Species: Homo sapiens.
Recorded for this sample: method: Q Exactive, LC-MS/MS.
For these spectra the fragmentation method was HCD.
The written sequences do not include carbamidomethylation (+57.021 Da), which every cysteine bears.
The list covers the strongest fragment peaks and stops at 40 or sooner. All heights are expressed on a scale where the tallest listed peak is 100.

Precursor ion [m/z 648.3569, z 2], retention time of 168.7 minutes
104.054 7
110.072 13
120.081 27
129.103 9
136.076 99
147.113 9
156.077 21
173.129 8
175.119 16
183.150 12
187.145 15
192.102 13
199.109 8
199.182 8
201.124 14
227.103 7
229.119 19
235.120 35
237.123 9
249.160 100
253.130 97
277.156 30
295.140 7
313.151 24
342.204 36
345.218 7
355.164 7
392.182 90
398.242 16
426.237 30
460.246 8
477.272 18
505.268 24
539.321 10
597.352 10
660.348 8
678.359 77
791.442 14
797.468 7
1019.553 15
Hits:
- YIDLLPTNLPH [99%]
Mods: none
Chemical formula: C61H94N14O17
Monoisotopic mass: 1294.6921 Da
Matched intensity: 79%
From protein: Cytochrome P450 2C18 (CYP2C18, P33260)
Order not fixed by the main ion series: Y1-I2, P6-L9
What each peak is: immonium H (110.072); immonium Y (136.076); y1 (156.077); internal PT (199.109); internal ID-CO (201.124); internal ID (229.119); y2-H2O (235.120); a2 (249.160); y2 (253.130); b2 (277.156); internal PTN-H2O (295.140); internal PTN (313.151); internal IDL (342.204); b3 (392.182); internal LPTN (426.237); a4 (477.272); b4 (505.268); y6-H2O (660.348); y6 (678.359); y7 (791.442); y9 (1019.553)